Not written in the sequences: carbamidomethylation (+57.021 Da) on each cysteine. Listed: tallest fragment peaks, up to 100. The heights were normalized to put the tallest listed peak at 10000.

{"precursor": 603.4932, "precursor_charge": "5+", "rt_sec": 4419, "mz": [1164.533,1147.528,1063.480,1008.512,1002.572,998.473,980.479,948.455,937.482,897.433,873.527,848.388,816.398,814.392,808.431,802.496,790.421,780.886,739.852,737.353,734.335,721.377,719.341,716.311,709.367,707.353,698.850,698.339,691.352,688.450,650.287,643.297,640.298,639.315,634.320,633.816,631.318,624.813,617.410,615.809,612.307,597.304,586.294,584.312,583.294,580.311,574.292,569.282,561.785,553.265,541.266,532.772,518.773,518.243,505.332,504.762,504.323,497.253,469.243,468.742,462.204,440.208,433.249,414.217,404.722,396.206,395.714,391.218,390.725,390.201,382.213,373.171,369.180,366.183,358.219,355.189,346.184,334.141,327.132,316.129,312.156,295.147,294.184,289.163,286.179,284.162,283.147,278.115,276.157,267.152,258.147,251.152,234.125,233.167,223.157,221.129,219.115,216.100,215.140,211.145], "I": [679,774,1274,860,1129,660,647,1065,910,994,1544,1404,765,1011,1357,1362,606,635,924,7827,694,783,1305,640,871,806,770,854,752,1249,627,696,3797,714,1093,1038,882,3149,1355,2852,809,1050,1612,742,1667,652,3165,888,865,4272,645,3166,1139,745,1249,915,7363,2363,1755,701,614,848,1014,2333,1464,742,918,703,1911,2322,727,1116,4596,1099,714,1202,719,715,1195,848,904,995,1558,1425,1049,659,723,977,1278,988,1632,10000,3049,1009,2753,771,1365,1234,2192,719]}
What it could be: no reliable match
Precursor neutral mass: 3012.430 Da

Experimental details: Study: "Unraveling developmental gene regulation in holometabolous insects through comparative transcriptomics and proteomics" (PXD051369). The origin of the sample is Bombyx mori. The sample: material: whole animal; time: egg, freshly laid (white); stage: egg. Enzyme: trypsin. For these measurements the instrument was Orbitrap Exploris 480 and fragmentation was done by HCD.